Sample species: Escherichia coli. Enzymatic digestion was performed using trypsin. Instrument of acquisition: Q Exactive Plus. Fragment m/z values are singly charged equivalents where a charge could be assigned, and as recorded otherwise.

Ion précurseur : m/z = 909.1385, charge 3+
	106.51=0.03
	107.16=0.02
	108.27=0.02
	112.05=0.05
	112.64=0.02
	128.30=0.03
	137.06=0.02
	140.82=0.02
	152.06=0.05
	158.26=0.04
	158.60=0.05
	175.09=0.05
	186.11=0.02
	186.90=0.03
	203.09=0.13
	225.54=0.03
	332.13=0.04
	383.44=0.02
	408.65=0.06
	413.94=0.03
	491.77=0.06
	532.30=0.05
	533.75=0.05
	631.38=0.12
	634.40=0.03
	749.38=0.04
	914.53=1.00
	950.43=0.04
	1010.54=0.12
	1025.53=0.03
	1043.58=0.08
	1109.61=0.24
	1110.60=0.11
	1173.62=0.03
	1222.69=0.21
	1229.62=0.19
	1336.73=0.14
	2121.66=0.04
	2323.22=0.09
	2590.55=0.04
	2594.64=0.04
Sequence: AMEAPLRQIVLNC(+57.02)GEEPSVVANTVK
Probability correct: 99%
Mods: carbamidomethylation on C13 | Precursor mass error: -0.1 ppm | Explained intensity: 70% | Bond coverage: 12 of 24 | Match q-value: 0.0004 | Protein: Chaperonin GroEL (groEL, P0A6F7) | Location: 446-470 | Organism: Escherichia coli | Order not fixed by the main ion series: A1-M2, P5-I9, G14-E15, P17-V19, A21-K25
Identified fragments: 914.53: y9, 1109.61: b10, 1222.69: b11, 1229.62: y12, 1336.73: b12, 203.09: b2, 1010.54: b9, 631.38: y6, 2323.22: y21, 1043.58: y10, 175.09: a2, 532.30: y5, 332.13: b3